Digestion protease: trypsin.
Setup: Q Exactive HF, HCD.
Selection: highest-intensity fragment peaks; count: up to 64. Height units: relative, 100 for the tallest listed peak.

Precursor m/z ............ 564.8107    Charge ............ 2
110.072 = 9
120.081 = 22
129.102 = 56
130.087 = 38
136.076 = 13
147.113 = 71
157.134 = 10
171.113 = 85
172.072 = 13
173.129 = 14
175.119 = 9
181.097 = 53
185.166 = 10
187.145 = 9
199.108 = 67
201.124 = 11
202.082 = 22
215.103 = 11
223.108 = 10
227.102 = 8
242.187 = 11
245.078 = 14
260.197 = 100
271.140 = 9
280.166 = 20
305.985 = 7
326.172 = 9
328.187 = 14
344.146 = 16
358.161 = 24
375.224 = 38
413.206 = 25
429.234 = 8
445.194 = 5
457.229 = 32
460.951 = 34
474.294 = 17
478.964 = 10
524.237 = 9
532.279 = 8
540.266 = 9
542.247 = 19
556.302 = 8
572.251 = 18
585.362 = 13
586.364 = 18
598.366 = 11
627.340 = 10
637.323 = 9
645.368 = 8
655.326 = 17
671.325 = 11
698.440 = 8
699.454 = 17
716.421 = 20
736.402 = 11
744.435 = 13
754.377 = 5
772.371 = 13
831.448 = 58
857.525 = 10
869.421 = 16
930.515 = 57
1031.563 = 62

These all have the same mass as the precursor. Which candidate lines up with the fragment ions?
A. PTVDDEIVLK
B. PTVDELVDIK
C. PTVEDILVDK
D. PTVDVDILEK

Select B (PTVDELVDIK). How many b and y ions does each candidate match? 9 for A, 13 for B, 8 for C and 7 for D.

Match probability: 0.99
Peak labels: 147.113 y1 | 260.197 y2 | 375.224 y3 | 474.294 y4 | 716.421 y6 | 831.448 y7 | 930.515 y8 | 1031.563 y9 | 199.108 b2 | 413.206 b4 | 542.247 b5 | 655.326 b6 | 869.421 b8 | 129.102 y1-H2O | 130.087 y1-NH3 | 242.187 y2-H2O | 181.097 b2-H2O | 280.166 b3-H2O | 524.237 b5-H2O | 637.323 b6-H2O | 171.113 a2 | 556.302 parent-NH3++ | 173.129 int(TV-CO) | 201.124 int(TV) | 215.103 int(VD) | 245.078 int(DE) | 328.187 int(LVD) | 344.146 int(VDE) | 358.161 int(DEL) | 445.194 int(TVDE) | 457.229 int(VDEL)